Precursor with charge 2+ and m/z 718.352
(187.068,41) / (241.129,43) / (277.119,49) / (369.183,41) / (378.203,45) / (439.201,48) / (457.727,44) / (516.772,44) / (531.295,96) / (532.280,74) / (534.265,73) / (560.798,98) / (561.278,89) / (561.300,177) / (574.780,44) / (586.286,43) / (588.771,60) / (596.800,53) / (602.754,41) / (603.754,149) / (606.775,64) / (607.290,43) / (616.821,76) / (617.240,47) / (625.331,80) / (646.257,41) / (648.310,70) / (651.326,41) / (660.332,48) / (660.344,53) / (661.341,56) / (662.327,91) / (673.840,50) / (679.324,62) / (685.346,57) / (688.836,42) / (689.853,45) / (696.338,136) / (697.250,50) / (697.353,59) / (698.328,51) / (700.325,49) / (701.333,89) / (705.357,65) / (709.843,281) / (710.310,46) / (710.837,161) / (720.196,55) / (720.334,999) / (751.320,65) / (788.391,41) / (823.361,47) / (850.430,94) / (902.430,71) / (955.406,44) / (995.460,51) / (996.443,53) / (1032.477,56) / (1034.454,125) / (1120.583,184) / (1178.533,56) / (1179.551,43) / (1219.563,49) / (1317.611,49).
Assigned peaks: 709.84 prec-NH3^2, 1034.45 b8, 531.30 y4, 534.27 b4, 902.43 y7, 648.31 b5, 1178.53 y9, 1317.61 y10-NH3, 660.33 y5, 241.13 b2-NH3, 788.39 y6
Best match: TRFENQEEINR
Posterior probability: 0.99
Elemental formula: C59H94N20O22 | Calculated mass: 1434.6852 Da | Matched intensity: 18% | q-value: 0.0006

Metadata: Organism: Adineta vaga. The peptides come from proteins digested with trypsin. The instrument used was timsTOF Pro.